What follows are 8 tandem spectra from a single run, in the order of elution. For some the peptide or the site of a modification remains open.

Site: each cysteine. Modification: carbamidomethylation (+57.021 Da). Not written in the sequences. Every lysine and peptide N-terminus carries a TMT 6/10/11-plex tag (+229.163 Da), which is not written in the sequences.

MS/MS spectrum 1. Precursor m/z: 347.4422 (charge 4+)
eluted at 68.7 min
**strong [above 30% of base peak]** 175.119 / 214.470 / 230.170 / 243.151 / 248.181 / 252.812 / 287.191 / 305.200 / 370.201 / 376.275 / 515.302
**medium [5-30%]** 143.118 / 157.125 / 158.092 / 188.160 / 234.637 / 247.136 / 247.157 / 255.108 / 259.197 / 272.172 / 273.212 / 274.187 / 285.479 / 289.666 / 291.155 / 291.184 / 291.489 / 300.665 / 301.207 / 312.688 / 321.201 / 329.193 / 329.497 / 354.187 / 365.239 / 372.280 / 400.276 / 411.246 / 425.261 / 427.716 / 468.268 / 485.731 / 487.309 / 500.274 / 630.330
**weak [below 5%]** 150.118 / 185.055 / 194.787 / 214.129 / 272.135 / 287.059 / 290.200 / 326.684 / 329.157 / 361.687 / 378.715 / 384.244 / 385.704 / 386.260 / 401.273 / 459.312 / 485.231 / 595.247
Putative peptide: GLDDDRGPRR with an M+1 precursor
Reliability: 99%
PTMs: only the fixed ones; Explained intensity: 64%; Bonds covered: 7 of 9
Assigned peaks: {"y1-NH3+": 158.092, "y1+": 175.119, "internal RG": 214.129, "y5+++": 214.470, "tag ion": 230.170, "y4-NH3++": 234.637, "y4++": 243.151, "y6+++": 252.812, "a1+": 259.197, "internal DR": 272.135, "b1+": 287.191, "y7+++": 291.155, "y7+++ M+1": 291.489, "y5-NH3++": 312.688, "y5++": 321.201, "internal DRG": 329.157, "y8+++": 329.497, "y6-NH3++": 370.201, "a2+": 372.280, "y6++": 378.715, "b2+": 400.276, "y3-NH3+": 411.246, "y7-NH3++": 427.716, "y4-NH3+": 468.268, "y8-NH3++": 485.231, "y8-NH3++ M+1": 485.731, "a3+": 487.309, "b3+": 515.302, "b4+": 630.330}

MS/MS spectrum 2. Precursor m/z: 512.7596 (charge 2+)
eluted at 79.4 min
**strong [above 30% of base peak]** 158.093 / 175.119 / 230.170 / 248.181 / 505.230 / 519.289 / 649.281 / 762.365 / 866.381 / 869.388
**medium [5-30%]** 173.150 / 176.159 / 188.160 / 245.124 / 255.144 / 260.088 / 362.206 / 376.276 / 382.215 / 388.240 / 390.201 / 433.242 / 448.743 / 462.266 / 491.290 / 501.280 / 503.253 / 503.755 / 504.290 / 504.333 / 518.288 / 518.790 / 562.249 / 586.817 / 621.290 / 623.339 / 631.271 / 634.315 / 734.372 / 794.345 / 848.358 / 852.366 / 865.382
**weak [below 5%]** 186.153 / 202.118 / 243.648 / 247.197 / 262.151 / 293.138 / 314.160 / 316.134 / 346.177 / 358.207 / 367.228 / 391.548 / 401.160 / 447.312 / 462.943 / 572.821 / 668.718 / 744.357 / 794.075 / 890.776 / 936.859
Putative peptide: CDGSLSR with an M+1 precursor
Reliability: 99%
PTMs: only the fixed ones; Explained intensity: 59%; Bonds covered: 6 of 6
Assigned peaks: {"y1-NH3+": 158.093, "y1+": 175.119, "tag ion": 230.170, "y2-NH3+": 245.124, "internal DGS": 260.088, "y2+": 262.151, "y3-NH3+": 358.207, "a1+": 362.206, "b1+": 390.201, "y4+": 462.266, "y5-H2O+": 501.280, "precursor-H2O++": 503.253, "precursor-H2O++ M+1": 503.755, "b2+": 505.230, "y5+": 519.289, "b3+": 562.249, "a4+": 621.290, "b4-H2O+": 631.271, "y6+": 634.315, "b4+": 649.281, "a5+": 734.372, "b5-H2O+": 744.357, "b5+": 762.365}

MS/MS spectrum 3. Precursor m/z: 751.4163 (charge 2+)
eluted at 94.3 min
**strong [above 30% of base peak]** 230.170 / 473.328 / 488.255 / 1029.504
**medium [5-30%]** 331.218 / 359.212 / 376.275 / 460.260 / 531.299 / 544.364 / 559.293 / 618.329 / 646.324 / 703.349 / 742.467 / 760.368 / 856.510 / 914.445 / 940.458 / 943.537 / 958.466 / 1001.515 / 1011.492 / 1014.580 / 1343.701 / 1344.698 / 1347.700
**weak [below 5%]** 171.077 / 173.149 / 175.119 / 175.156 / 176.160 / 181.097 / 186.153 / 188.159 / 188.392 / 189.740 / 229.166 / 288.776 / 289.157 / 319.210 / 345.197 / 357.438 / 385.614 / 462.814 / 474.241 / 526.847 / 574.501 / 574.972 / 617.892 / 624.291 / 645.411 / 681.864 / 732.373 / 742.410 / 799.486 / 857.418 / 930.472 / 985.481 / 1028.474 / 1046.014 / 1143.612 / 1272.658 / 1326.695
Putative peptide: EEASGGPTAPK
Reliability: 99%
PTMs: only the fixed ones; Explained intensity: 80%; Bonds covered: 10 of 10
Assigned peaks: {"tag ion": 230.170, "a1+": 331.218, "b1+": 359.212, "y1+": 376.275, "a2+": 460.260, "y2+": 473.328, "b2+": 488.255, "a3+": 531.299, "y3+": 544.364, "b3+": 559.293, "a4+": 618.329, "y4+": 645.411, "b4+": 646.324, "b5+": 703.349, "a6+": 732.373, "precursor-H2O++": 742.410, "y5+": 742.467, "b6+": 760.368, "y6+": 799.486, "y7+": 856.510, "b7+": 857.418, "a8+": 930.472, "b8-H2O+": 940.458, "y8+": 943.537, "b8+": 958.466, "a9+": 1001.515, "b9-H2O+": 1011.492, "y9+": 1014.580, "b9+": 1029.504, "y10+": 1143.612}

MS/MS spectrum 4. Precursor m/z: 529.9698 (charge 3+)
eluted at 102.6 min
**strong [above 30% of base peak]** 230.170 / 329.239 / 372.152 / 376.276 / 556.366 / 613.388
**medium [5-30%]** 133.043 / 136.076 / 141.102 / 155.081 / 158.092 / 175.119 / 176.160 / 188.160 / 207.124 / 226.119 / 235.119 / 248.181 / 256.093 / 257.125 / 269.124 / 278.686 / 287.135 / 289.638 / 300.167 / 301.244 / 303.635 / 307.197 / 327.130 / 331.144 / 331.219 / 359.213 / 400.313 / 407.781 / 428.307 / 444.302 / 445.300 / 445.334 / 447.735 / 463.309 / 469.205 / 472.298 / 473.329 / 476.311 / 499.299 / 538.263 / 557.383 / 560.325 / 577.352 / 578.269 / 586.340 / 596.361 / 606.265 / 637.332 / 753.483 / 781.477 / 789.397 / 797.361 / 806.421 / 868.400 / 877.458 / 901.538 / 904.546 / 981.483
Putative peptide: VVQGPAGGDNSK with an M+1 precursor
Reliability: 99%
PTMs: only the fixed ones; Explained intensity: 46%; Bonds covered: 9 of 11
Assigned peaks: {"internal GPA": 226.119, "tag ion": 230.170, "a1+": 301.244, "b1+": 329.239, "y1+": 376.276, "a2+": 400.313, "b2+": 428.307, "y2-H2O+": 445.300, "y2+": 463.309, "b3+": 556.366, "y3-NH3+": 560.325, "y3+": 577.352, "b4-NH3+": 596.361, "b4+": 613.388, "a6+": 753.483, "b6+": 781.477, "y6-NH3+": 789.397, "y6+": 806.421, "y7+": 877.458}

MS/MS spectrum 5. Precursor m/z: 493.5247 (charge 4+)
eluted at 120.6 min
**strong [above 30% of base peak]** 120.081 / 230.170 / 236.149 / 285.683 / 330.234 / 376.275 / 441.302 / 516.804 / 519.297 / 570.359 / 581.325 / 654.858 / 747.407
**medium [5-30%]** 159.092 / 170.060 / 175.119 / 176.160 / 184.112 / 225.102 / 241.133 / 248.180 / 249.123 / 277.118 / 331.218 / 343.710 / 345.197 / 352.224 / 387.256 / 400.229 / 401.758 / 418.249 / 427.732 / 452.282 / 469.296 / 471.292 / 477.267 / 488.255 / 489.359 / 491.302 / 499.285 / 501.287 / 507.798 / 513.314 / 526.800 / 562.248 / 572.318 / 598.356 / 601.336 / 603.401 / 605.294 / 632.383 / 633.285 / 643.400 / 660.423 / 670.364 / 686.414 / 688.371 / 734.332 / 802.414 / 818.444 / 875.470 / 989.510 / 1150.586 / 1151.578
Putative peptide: M[+15.9949]WVFEETVNGRK with an M+1 precursor
Reliability: 90%
PTMs: oxidation on M1; Explained intensity: 39%; Bonds covered: 7 of 11
Assigned peaks: {"imm(F)": 120.081, "imm(W)": 159.092, "tag ion": 230.170, "y4-NH3++": 343.710, "y4++": 352.224, "y1+": 376.275, "y5++": 401.758, "y6++": 452.282, "precursor-CH4SO++++": 477.267, "b2-CH4SO+": 499.285, "y7-H2O++": 507.798, "y7++": 516.804, "y8-H2O++": 572.318, "y8++": 581.325, "b3-CH4SO+": 598.356, "y9++": 654.858, "y4-NH3+": 686.414}

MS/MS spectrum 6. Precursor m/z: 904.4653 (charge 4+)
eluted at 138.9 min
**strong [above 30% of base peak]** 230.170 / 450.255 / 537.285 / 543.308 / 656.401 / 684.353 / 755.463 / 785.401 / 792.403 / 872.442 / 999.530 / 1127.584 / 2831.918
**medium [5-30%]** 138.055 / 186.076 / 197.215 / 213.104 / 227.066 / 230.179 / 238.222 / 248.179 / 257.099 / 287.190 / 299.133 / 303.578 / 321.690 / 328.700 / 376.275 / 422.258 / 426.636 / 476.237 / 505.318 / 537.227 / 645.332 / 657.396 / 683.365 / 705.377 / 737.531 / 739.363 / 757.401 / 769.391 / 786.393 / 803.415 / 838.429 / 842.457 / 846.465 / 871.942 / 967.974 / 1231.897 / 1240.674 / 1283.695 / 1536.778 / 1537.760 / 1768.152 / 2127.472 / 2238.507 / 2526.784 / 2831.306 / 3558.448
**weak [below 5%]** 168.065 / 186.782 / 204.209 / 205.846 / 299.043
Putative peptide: GGQAIVEDQIPPSNLETVPVEN[+0.9840]NHGFHEK
Reliability: 50%
Competing matches: GGQAIVEDQIPPSNLETVPVENN[+0.9840]HGFHEK [35%]; none of these [15%]
Too few site-determining ions to place the modification firmly.
Assigned peaks for the leading candidate: {"tag ion": 230.170, "b1+": 287.190, "internal PSN": 299.133, "y3++": 321.690, "y1+": 376.275, "y2+": 505.318, "b4+": 543.308, "b6+": 755.463, "y11++": 769.391, "y19+++": 792.403, "y5+": 846.465, "b8+": 999.530, "b9+": 1127.584, "b10+": 1240.674, "y25++": 1536.778, "y11+": 1537.760}

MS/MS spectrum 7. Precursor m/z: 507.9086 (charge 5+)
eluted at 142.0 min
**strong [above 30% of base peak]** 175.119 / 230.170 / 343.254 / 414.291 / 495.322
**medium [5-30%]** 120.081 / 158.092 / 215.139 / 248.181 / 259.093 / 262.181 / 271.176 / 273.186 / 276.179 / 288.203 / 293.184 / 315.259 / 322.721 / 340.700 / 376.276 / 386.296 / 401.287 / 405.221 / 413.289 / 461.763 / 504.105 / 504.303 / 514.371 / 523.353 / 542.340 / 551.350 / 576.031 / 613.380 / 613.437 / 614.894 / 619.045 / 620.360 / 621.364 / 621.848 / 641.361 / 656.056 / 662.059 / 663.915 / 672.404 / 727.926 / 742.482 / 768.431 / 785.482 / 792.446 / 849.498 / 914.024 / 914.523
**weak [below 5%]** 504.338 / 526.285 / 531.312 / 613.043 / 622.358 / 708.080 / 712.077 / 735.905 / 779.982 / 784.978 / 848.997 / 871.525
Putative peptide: LAHEELEVRKEEVLILR with an M+1 precursor
Reliability: 99%
PTMs: only the fixed ones; Explained intensity: 71%; Bonds covered: 15 of 16
Assigned peaks: {"y1-NH3+": 158.092, "y1+": 175.119, "tag ion": 230.170, "internal EE": 259.093, "y2-NH3+": 271.176, "b3++": 276.179, "y2+": 288.203, "a1+": 315.259, "b4++": 340.700, "b1+": 343.254, "a2+": 386.296, "y3+": 401.287, "b5++": 405.221, "b2+": 414.291, "b6++": 461.763, "y10+++": 495.322, "precursor-H2O^5": 504.105, "precursor-NH3^5": 504.303, "y4+": 514.371, "a3+": 523.353, "b7++": 526.285, "b3+": 551.350, "y12+++": 576.031, "y5+": 613.437, "y8++": 614.894, "y13+++": 619.045, "b12+++": 641.361, "y14+++": 662.059, "b14+++": 712.077, "y6+": 742.482, "y7+": 871.525}

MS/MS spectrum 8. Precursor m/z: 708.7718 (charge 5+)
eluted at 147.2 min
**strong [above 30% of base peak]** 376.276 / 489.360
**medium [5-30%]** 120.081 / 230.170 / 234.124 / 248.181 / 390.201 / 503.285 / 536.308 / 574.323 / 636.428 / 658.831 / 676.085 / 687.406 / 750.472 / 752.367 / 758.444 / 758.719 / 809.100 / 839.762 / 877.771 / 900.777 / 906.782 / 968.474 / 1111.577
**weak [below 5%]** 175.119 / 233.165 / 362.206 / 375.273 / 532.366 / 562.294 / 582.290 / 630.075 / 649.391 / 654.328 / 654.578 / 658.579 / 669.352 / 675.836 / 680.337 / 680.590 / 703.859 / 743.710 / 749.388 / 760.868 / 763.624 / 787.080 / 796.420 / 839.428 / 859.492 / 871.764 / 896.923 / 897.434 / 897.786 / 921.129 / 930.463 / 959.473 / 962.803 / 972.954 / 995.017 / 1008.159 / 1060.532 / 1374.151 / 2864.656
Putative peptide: CLALATHDNPLRREEMHLEDSANFIK with an M+1 precursor
Reliability: 98%
PTMs: only the fixed ones; Explained intensity: 68%; Bonds covered: 16 of 25
Assigned peaks: {"imm(F)": 120.081, "tag ion": 230.170, "a1+": 362.206, "y1+": 376.276, "b1+": 390.201, "y2+": 489.360, "b2+": 503.285, "b3+": 574.323, "y3+": 636.428, "b15+++": 669.352, "b4+": 687.406, "y4+": 750.472, "b5+": 758.444, "b17+++": 758.719, "b19+++": 839.428, "b19+++ M+1": 839.762, "b6+": 859.492, "b20+++": 877.771, "b21+++": 906.782, "b22+++": 930.463, "b23+++": 968.474, "b15-NH3++": 995.017, "b16-NH3++": 1060.532, "b8+": 1111.577}

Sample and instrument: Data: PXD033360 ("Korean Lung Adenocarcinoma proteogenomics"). Source species: Homo sapiens. Sample details: material: lung tissue; clinical group: never-smoker lung adenocarcinoma without EGFR or ALK alteration; extract: tryptic peptides, high-pH reversed-phase fraction, global proteome; fraction: 18. Proteins were proteolysed with trypsin. The instrument was Q Exactive, and the fragmentation method was HCD.